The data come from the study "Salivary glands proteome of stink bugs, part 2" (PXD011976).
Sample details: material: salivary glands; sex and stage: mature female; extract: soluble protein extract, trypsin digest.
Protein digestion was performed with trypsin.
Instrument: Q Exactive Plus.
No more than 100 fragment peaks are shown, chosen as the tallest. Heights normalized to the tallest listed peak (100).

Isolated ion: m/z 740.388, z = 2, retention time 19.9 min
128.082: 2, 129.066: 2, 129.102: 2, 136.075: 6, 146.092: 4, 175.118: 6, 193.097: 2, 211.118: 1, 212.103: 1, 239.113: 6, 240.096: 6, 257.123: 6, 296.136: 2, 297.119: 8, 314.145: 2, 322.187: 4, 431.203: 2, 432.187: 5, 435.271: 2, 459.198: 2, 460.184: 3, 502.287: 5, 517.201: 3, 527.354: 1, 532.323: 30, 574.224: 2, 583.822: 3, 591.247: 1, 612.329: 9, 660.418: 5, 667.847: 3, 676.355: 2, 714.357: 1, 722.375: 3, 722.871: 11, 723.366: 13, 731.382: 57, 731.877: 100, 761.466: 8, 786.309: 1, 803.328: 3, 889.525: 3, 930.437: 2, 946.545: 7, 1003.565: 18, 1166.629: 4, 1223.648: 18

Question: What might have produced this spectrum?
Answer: QQGYGGQTKPIFR [confident]

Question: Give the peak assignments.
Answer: 136.075 [immonium Y], 175.118 [y1+], 239.113 [b2-H2O+], 240.096 [b2-NH3+], 257.123 [b2+], 296.136 [b3-H2O+], 297.119 [b3-NH3+], 314.145 [b3+], 322.187 [y2+], 435.271 [y3+], 459.198 [b4-H2O+], 460.184 [b4-NH3+], 502.287 [y9++], 517.201 [b5-NH3+], 532.323 [y4+], 574.224 [b6-NH3+], 583.822 [y10++], 591.247 [b6+], 612.329 [y11++], 660.418 [y5+], 667.847 [y12-NH3++], 676.355 [y12++], 731.382 [precursor-H2O++], 731.877 [precursor-NH3++], 761.466 [y6+], 803.328 [b8-NH3+], 889.525 [y7+], 930.437 [b9-H2O+], 946.545 [y8+], 1003.565 [y9+], 1166.629 [y10+], 1223.648 [y11+]

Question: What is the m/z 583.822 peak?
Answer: What appears at m/z 583.822 is y10++, namely the last 10 residues (YGGQTKPIFR), charge 2+.

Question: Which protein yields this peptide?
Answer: 60S ribosomal protein L44 (NEZAVI_LOCUS14938, A0A9P0HQI6), residues 68 to 80.

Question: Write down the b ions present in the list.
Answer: b2, b3 and b6.